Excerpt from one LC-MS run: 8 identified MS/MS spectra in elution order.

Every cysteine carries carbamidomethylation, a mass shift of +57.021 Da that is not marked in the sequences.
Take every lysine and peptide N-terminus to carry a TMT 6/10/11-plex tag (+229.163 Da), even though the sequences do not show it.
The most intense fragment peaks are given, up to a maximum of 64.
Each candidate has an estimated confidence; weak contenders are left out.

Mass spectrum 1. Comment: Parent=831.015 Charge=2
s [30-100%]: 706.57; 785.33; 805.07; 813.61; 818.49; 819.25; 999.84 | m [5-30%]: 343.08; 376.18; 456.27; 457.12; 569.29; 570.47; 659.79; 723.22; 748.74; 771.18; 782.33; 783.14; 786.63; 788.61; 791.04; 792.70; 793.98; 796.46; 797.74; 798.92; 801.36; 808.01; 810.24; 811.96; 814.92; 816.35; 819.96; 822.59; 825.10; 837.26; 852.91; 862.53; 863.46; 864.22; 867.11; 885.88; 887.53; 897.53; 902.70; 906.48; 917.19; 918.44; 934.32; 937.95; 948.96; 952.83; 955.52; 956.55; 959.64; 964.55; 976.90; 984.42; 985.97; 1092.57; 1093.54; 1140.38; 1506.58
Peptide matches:
#1 ILLHHAANSVK (confident)
Explained intensity: 18%
Fragment matches: 376.18 (y1) | 818.49 (y6) | 955.52 (y7) | 1092.57 (y8) | 343.08 (b1) | 456.27 (b2) | 569.29 (b3) | 706.57 (b4)

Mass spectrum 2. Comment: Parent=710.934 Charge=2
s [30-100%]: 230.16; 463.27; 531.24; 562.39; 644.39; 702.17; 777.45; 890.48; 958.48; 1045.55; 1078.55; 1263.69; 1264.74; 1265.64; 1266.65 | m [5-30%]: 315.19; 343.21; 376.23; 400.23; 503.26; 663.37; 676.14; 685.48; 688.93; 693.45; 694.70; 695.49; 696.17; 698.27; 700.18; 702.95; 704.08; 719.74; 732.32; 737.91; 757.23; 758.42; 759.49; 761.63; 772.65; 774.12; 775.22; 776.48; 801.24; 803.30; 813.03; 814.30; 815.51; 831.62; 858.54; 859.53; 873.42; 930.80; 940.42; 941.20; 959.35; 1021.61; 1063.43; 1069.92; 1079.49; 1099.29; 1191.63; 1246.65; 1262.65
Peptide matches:
#1 LGMLNTVSK (confident)
Explained intensity: 53%
Fragment matches: 376.23 (y1) | 463.27 (y2) | 562.39 (y3) | 663.37 (y4) | 777.45 (y5) | 890.48 (y6) | 1021.61 (y7) | 1078.55 (y8) | 343.21 (b1) | 400.23 (b2) | 531.24 (b3) | 644.39 (b4) | 758.42 (b5) | 859.53 (b6) | 958.48 (b7) | 1045.55 (b8) | 940.42 (b7-H2O) | 315.19 (a1) | 503.26 (a3) | 702.17 (precursor-H2O^2) | 759.49 (b5 iso1) | 959.35 (b7 iso1) | 1079.49 (y8 iso1)

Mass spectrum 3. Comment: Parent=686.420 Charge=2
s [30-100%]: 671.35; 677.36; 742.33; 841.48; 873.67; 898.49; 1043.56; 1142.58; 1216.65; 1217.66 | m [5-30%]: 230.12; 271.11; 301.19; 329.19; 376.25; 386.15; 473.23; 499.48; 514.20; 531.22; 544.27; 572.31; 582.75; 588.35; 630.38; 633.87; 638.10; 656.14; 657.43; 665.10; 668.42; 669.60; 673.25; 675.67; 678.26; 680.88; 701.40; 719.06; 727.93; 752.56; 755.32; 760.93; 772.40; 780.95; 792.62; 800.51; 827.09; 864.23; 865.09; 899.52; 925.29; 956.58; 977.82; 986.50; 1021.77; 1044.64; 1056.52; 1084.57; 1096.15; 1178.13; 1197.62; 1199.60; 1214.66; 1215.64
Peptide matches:
#1 VGSVVAVGWIR (confident)
Explained intensity: 52%
Fragment matches: 531.22 (y4) | 630.38 (y5) | 701.40 (y6) | 800.51 (y7) | 899.52 (y8) | 986.50 (y9) | 1043.56 (y10) | 329.19 (b1) | 386.15 (b2) | 473.23 (b3) | 572.31 (b4) | 671.35 (b5) | 742.33 (b6) | 841.48 (b7) | 898.49 (b8) | 1084.57 (b9) | 1197.62 (b10) | 271.11 (y2-NH3) | 514.20 (y4-NH3) | 301.19 (a1) | 544.27 (a4) | 677.36 (precursor-H2O^2) | 1044.64 (y10 iso1)

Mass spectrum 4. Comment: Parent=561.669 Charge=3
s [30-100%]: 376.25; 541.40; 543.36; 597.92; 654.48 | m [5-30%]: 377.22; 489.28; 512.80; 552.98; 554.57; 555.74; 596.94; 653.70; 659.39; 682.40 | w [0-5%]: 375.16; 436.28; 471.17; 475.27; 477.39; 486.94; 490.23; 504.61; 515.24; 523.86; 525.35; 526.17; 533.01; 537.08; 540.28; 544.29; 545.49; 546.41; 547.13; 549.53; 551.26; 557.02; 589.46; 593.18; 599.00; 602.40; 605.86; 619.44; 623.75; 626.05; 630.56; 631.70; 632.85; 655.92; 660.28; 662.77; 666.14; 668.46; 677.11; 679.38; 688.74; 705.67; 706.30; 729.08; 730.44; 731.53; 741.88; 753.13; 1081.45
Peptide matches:
#1 FSM[Oxidation]GSVVAGLLK (confident)
Explained intensity: 64%
Fragment matches: 376.25 (y1) | 489.28 (y2) | 602.40 (y3) | 659.39 (y4) | 730.44 (y5) | 653.70 (y11^2) | 512.80 (b8^2) | 1081.45 (b9) | 541.40 (b9^2) | 597.92 (b10^2) | 654.48 (b11^2) | 436.28 (a2) | 555.74 (precursor-H2O^3) | 490.23 (y2 iso1) | 660.28 (y4 iso1)

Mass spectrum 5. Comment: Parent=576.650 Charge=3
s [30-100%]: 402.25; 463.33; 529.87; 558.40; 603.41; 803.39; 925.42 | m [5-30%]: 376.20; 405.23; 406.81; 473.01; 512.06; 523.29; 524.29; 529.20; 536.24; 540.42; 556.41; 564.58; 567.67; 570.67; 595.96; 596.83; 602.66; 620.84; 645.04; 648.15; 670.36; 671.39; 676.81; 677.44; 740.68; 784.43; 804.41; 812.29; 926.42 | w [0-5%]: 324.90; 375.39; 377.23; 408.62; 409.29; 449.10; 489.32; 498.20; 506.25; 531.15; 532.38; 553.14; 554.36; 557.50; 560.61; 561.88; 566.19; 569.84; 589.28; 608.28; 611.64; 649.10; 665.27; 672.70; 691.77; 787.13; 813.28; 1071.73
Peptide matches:
#1 FGACFIPGLCK (confident)
Explained intensity: 54%
Fragment matches: 376.20 (y1) | 536.24 (y2) | 803.39 (y5) | 402.25 (y5^2) | 665.27 (b4) | 812.29 (b5) | 406.81 (b5^2) | 925.42 (b6) | 463.33 (b6^2) | 540.42 (b8^2) | 596.83 (b9^2) | 676.81 (b10^2 or y10^2) | 570.67 (precursor-H2O^3) | 804.41 (y5 iso1) | 813.28 (b5 iso1) | 926.42 (b6 iso1)

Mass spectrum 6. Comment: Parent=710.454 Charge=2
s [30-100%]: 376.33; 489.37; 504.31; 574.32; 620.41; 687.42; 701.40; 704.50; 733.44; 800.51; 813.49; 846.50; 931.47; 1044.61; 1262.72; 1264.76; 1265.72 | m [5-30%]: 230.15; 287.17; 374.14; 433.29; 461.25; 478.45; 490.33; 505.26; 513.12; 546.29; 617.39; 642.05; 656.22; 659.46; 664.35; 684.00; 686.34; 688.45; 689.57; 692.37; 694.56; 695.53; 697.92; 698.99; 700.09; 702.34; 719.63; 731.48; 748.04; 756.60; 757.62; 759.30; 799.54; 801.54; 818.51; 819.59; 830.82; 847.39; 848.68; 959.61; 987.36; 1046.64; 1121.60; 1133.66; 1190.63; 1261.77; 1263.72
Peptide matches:
#1 GSSLLLMLK (confident)
Explained intensity: 55%
Fragment matches: 376.33 (y1) | 489.37 (y2) | 620.41 (y3) | 733.44 (y4) | 846.50 (y5) | 959.61 (y6) | 1046.64 (y7) | 1133.66 (y8) | 287.17 (b1) | 374.14 (b2) | 461.25 (b3) | 574.32 (b4) | 687.42 (b5) | 800.51 (b6) | 931.47 (b7) | 1044.61 (b8) | 433.29 (a3) | 546.29 (a4) | 659.46 (a5) | 701.40 (precursor-H2O^2) | 490.33 (y2 iso1) | 688.45 (b5 iso1) | 801.54 (b6 iso1) | 847.39 (y5 iso1)

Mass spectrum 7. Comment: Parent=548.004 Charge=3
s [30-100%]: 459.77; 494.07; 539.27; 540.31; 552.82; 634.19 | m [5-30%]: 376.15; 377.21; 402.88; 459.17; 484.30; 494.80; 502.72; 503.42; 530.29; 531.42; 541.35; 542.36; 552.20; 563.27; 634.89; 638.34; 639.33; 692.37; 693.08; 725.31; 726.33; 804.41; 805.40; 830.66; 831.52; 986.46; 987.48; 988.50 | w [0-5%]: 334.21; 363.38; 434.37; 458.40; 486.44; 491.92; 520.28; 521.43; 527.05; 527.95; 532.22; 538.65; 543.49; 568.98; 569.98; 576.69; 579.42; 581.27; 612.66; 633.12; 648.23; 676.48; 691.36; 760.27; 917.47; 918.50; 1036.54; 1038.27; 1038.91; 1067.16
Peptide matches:
#1 FTVNIISVYK (confident)
Explained intensity: 53%
Fragment matches: 376.15 (y1) | 539.27 (y2) | 638.34 (y3) | 725.31 (y4) | 691.36 (b4) | 804.41 (b5) | 402.88 (b5^2) | 917.47 (b6) | 459.77 (b6^2) | 502.72 (b7^2) | 552.82 (b8^2) | 634.19 (b9^2) | 986.46 (b7-H2O) | 494.07 (b7-H2O^2) | 726.33 (y4 iso1)

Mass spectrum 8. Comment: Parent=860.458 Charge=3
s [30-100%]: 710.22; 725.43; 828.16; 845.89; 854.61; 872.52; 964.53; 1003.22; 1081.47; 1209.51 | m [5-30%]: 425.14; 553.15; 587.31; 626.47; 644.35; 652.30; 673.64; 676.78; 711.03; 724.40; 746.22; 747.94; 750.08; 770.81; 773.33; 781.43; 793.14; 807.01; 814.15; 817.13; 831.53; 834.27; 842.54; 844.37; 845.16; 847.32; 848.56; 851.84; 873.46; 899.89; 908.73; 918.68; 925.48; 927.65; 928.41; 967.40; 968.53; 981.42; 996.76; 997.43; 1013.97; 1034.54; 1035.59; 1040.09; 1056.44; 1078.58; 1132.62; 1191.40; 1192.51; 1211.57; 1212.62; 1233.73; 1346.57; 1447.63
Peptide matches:
#1 LGLLVFPYTHQNWEVQYSR (confident)
Explained intensity: 45%
Fragment matches: 425.14 (y3) | 553.15 (y4) | 652.30 (y5) | 781.43 (y6) | 967.40 (y7) | 1081.47 (y8) | 1209.51 (y9) | 1346.57 (y10) | 673.64 (y10^2) | 1447.63 (y11) | 724.40 (y11^2) | 928.41 (y14^2) | 626.47 (b4) | 725.43 (b5) | 872.52 (b6) | 1132.62 (b8) | 1233.73 (b9) | 750.08 (b11^2) | 807.01 (b12^2) | 899.89 (b13^2) | 964.53 (b14^2) | 1013.97 (b15^2) | 1192.51 (y9-NH3) | 968.53 (y15-H2O^2) | 873.46 (b6 iso1)

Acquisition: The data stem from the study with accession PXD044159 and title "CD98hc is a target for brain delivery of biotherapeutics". The sample material stems from Homo sapiens. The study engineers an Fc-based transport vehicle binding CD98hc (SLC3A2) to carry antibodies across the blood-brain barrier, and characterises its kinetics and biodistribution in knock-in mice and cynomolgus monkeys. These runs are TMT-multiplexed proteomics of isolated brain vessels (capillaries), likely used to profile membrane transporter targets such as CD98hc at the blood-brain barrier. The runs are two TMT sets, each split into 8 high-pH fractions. The sample was digested using trypsin. Run on Orbitrap Fusion, fragmented with CID. Fragment masses are of low resolution, good to about 0.5 m/z.